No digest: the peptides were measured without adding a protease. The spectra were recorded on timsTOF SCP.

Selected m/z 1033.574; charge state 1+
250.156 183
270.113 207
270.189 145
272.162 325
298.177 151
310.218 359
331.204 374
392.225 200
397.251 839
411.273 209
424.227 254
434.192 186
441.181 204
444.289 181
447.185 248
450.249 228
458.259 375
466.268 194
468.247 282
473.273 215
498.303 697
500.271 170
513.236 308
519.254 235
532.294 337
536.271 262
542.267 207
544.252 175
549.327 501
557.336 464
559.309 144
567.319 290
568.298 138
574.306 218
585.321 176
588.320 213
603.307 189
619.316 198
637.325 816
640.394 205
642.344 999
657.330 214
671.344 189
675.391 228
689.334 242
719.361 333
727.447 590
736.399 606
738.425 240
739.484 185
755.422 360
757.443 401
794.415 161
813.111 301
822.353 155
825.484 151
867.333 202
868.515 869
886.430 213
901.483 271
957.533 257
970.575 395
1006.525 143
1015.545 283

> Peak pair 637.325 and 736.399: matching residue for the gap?
The separation is 99.074, consistent with valine (V) at residue mass 99.068.

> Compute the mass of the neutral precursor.
1032.567 Da, i.e. (m/z − 1.00728) × 1.

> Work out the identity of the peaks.
392.23 y(3) +LIM(ox)
536.27 y(5) +SG
637.33 y(6) +T
736.40 y(7) +V
298.18 b(3) +SPI
397.25 b(4) +V
498.30 b(5) +T
585.32 b(6) +S
642.34 b(7) +G
755.42 b(8) +L
868.52 b(9) +I
619.32 y(6)-H2O
567.32 b(6)-H2O
270.19 a(3)
557.34 a(6)
727.45 a(8)
1015.55 precursor-H2O
310.22 int(PIV)

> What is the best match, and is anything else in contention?
SPIVTSGLIM(ox) (firm, 99%)

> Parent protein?
Protein transport protein Sec61 subunit alpha isoform 2 (SEC61A2, Q9H9S3), residues 82 to 91 (not unique: other genes encoding it, 1).